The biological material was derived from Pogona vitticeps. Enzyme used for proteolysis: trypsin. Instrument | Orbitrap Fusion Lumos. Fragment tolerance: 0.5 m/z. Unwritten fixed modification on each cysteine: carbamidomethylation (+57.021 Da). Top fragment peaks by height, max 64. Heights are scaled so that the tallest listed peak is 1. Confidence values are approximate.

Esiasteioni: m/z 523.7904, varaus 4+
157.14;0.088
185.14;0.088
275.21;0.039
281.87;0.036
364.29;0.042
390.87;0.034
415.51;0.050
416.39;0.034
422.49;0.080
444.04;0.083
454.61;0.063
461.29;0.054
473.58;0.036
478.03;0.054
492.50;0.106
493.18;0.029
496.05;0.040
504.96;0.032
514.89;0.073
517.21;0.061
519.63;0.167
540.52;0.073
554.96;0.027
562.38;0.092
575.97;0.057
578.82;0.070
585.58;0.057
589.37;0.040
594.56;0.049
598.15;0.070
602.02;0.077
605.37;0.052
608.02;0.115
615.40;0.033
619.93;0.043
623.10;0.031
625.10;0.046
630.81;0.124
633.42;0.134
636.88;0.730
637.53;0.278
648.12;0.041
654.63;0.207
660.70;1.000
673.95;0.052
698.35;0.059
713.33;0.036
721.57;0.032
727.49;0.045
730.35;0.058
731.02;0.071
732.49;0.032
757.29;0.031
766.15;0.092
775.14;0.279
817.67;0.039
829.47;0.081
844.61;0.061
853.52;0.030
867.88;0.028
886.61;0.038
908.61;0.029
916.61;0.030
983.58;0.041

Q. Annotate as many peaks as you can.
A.
m/z 157.14: a2
m/z 185.14: b2
m/z 275.21: y2
m/z 444.04: y9++
m/z 461.29: y4
m/z 492.50: y10++
m/z 519.63: parent-H2O++++
m/z 562.38: y5
m/z 608.02: y18+++
m/z 615.40: y6-H2O
m/z 630.81: y19-H2O+++
m/z 633.42: y6
m/z 636.88: y19+++
m/z 660.70: y20+++
m/z 732.49: y7
m/z 766.15: b16++ or y15-H2O++
m/z 775.14: y15++
m/z 829.47: y8
m/z 886.61: y9
m/z 983.58: y10

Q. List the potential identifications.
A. IASSGKPEKPNPGPVATGEKK [99%]

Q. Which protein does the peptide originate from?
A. Cell cycle exit and neuronal differentiation protein 1 (CEND1, A0ABM5F8I4), residues 17 to 37.